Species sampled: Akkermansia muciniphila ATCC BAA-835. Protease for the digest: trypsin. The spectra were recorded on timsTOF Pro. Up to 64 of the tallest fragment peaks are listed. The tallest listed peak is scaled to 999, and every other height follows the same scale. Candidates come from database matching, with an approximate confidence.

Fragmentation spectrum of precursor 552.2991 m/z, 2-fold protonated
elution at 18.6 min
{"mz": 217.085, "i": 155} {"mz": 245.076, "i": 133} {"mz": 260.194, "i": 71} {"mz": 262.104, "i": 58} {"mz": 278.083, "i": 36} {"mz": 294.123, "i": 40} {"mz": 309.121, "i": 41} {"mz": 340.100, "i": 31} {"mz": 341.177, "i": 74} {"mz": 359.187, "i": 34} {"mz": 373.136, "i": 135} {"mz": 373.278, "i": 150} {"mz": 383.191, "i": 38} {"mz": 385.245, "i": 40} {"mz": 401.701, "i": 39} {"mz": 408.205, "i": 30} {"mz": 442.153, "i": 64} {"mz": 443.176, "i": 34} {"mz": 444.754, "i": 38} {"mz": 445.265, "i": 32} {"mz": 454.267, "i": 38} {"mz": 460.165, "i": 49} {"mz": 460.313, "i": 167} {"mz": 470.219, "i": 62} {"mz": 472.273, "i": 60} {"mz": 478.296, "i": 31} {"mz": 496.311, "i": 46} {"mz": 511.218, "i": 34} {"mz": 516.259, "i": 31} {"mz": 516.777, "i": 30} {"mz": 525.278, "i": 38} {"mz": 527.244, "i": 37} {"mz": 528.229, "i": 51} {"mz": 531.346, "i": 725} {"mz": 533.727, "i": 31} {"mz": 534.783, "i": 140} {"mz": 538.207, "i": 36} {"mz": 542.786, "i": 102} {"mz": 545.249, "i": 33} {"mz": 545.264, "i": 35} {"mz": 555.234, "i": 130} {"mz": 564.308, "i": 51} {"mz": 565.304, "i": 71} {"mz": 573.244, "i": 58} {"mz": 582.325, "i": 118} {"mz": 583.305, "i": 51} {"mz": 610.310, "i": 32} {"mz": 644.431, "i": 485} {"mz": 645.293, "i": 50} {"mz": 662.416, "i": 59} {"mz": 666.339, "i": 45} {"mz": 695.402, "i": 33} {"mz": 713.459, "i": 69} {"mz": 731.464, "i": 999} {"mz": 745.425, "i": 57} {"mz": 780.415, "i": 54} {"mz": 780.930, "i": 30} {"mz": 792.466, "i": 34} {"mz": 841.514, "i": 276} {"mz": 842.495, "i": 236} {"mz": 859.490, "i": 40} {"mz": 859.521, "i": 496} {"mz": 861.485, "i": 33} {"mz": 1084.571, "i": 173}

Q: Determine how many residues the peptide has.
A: Number of residues: 10.

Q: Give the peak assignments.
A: 260.194: y2 | 373.278: y3 | 460.313: y4 | 531.346: y5 | 644.431: y6 | 731.464: y7 | 859.521: y8 | 245.076: b2 | 373.136: b3 | 460.165: b4 | 573.244: b5 | 713.459: y7-H2O | 841.514: y8-H2O | 842.495: y8-NH3 | 442.153: b4-H2O | 555.234: b5-H2O | 217.085: a2 | 385.245: internal-LASI

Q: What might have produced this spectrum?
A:
1) DEQSLASILK (99%)

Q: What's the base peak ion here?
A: The ion at m/z 731.464 is y7, corresponding to the last 7 residues (SLASILK), charge 1+.

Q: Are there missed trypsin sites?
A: The peptide contains none.

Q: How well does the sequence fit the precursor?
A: The expected m/z is 552.3008, making the error -3.0 ppm.